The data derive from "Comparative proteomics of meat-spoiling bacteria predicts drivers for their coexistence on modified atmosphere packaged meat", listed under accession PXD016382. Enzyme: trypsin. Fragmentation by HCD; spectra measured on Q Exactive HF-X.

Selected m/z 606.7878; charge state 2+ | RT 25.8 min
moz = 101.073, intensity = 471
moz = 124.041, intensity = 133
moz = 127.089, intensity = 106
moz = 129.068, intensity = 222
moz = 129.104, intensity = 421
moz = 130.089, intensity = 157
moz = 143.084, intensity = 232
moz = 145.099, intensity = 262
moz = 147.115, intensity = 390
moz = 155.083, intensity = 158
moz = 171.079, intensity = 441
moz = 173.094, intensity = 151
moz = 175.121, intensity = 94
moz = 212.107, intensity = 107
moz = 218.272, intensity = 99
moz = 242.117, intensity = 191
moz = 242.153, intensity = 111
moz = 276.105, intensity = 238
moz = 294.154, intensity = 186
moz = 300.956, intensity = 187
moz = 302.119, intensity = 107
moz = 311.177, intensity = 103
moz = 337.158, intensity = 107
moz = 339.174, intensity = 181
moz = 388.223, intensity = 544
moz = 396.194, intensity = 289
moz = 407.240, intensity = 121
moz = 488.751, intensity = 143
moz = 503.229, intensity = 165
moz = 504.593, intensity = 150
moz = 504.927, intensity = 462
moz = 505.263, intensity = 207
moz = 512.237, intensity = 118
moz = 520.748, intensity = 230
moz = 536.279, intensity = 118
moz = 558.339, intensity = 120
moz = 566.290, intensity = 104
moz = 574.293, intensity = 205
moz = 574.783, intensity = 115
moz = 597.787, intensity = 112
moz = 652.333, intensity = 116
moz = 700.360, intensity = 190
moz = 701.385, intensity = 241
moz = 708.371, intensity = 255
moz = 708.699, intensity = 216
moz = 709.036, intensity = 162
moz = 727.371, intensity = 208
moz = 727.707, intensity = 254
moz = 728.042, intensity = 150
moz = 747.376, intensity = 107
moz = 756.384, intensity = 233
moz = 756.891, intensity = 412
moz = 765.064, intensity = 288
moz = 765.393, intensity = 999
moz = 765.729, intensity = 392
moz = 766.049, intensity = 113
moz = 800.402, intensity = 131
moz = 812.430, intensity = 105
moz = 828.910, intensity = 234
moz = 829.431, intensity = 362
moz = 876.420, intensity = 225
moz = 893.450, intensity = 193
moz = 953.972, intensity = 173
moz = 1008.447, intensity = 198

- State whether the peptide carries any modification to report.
  Yes, it has oxidation on M3 and oxidation on M10.

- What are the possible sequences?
  ATM[Oxidation]QGTAELM[Oxidation]K
Confidence: 90%
Alternatives: none in contention

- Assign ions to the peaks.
  y1 147.115; y2 294.154; y3 407.240; y4 536.279; y6 708.371; y7 765.393; y8 893.450; y9++ 520.748; b2 173.094; y1-H2O 129.104; y1-NH3 130.089; y7-H2O 747.376; y8-NH3 876.420; y9-CH4SO++ 488.751; y9-NH3++ 512.237; b2-H2O 155.083; b3-H2O 302.119; a2 145.099; p-H2O++ 597.787; Q immonium 101.073

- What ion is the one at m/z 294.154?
  The annotation at m/z 294.154 is y2, which stands for the last 2 residues (MK), charge 1+.

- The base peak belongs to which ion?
  The ion y7 accounts for m/z 765.393: the last 7 residues (GTAELMK), charge 1+.